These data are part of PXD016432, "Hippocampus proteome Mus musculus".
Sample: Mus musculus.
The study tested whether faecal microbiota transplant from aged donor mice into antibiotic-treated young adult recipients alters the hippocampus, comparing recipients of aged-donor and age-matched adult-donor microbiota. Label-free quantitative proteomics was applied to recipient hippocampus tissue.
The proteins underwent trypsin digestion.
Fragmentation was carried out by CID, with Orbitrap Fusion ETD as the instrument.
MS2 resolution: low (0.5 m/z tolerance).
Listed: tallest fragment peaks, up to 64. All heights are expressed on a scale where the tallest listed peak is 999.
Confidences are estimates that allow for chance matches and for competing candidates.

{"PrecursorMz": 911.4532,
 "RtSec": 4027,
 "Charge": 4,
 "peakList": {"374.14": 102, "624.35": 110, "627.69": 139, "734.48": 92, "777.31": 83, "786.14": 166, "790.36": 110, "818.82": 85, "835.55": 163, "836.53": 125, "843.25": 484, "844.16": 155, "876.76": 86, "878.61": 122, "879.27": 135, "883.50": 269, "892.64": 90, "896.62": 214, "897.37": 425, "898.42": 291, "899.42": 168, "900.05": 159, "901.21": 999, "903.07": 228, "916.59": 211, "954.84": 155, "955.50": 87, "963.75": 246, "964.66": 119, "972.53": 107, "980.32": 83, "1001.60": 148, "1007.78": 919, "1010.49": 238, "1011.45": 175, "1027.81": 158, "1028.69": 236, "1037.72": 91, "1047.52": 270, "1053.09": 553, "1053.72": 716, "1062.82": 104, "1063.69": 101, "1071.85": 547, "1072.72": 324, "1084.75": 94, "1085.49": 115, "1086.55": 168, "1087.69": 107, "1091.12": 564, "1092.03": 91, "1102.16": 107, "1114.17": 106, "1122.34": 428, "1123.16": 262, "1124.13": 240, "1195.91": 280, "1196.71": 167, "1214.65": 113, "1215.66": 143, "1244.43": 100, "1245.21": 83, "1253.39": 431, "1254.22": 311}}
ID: [+43.0058]-AC[+57.0215]VIHGTDLKDFTSEQIDEILQNHTEIVFAR
Probability: 0.85
Modified residues: carbamylation on the N-terminus and carbamidomethylation on C2
Molecular formula: C158H248N44O53S
Calculated monoisotopic mass: 3641.7784 Da
Share of listed intensity explained: 39%
Backbone bonds with an ion: 17 of 30
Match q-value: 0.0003
Species: Mus musculus
Observed mass: 3641.784 Da
Order not shown by the fragments: A1-V3, G6-D8, K10-D11, S14-E15, Q16-I17, E26-R31
Peak annotations:
mz,ion
374.14,b3
624.35,b5
734.48,y6
835.55,y7
843.25,y14++
878.61,y22+++
879.27,b8-H2O
897.37,b8
898.42,b8 isotope
963.75,y16++
972.53,y8
980.32,b17++
1010.49,b9
1011.45,b9 isotope
1037.72,b18++
1053.09,y27+++
1071.85,y18++
1086.55,y9
1087.69,y9 isotope
1102.16,b19++
1122.34,y19++
1195.91,y20++
1214.65,y10
1253.39,y21++ or b11